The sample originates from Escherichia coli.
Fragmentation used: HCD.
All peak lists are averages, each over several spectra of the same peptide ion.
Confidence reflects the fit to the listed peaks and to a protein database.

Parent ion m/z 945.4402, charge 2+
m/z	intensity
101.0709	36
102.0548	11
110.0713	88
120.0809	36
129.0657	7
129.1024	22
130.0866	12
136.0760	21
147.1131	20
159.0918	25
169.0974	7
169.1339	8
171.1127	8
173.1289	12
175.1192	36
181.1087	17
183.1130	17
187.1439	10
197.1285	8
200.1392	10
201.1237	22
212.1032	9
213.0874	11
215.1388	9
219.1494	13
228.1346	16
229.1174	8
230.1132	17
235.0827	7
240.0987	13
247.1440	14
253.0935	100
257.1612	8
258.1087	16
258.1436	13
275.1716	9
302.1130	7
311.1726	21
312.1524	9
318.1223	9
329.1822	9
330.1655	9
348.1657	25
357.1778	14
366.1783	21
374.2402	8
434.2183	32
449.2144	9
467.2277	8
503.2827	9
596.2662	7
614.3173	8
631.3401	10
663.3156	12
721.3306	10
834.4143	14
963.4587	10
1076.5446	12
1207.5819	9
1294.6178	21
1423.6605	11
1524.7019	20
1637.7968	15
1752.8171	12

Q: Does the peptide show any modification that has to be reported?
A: Yes, report carbamidomethylation on C15.

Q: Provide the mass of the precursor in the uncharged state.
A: 1888.866 Da, calculated as (m/z − 1.00728) × 2.

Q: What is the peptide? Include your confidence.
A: HDITESMLELATDVC[+57.0215]R, almost certain, 99%

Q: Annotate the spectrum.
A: 102.0548 (imm. E); 110.0713 (imm. H); 175.1192 (y1+); 187.1439 (IT-CO internal); 197.1285 (IT-H2O internal); 201.1237 (DI-CO internal); 215.1388 (IT internal); 229.1174 (DI internal); 235.0827 (b2-H2O+); 253.0935 (b2+); 312.1524 (DIT-H2O internal); 318.1223 (y2-NH3+); 330.1655 (DIT internal); 348.1657 (b3-H2O+); 366.1783 (b3+); 434.2183 (y3+); 449.2144 (b4-H2O+); 467.2277 (b4+); 596.2662 (b5+); 721.3306 (y6+); 834.4143 (y7+); 963.4587 (y8+); 1076.5446 (y9+); 1207.5819 (y10+); 1294.6178 (y11+); 1423.6605 (y12+); 1524.7019 (y13+); 1637.7968 (y14+); 1752.8171 (y15+)

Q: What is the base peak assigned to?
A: The identity of the m/z 253.0935 peak is b2+: the first 2 residues (HD), charge 1+.

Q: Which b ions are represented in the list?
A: b2, b3, b4 and b5.